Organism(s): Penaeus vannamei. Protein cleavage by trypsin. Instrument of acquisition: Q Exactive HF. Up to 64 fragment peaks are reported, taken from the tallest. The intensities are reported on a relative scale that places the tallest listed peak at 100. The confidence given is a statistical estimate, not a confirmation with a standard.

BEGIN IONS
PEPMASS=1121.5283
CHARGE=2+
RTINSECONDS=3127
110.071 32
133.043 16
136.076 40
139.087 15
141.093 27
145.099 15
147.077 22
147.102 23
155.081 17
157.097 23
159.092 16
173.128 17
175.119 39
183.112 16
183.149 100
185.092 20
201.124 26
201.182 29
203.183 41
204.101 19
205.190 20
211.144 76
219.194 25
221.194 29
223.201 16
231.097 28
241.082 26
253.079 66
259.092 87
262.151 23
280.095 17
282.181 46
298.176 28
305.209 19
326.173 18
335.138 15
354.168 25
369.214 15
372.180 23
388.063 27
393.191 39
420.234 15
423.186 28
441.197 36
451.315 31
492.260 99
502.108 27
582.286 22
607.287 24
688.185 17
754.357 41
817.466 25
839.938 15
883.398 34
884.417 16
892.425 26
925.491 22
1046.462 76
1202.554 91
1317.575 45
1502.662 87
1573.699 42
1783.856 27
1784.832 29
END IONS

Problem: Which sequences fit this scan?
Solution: EELSPLAGQDGVYEFDVMSR
Certainty: 0.99

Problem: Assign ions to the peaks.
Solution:
136.076  imm(Y)
157.097  int. GV
173.128  int. LS-CO
175.119  y1
183.112  int. LS-H2O
183.149  int. PL-CO
185.092  int. SP
201.124  int. LS
211.144  int. PL
231.097  a2
241.082  b2-H2O
259.092  b2
262.151  y2
282.181  int. PLA
298.176  int. LSP
354.168  b3-H2O
369.214  int. SPLA
372.180  b3
393.191  y3
441.197  b4-H2O
492.260  y4
582.286  int. PLAGQD
607.287  y5
754.357  y6
883.398  y7
892.425  y16²⁺
1046.462  y8
1202.554  y10
1317.575  y11
1502.662  y13
1573.699  y14

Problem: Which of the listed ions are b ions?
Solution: b2 and b3.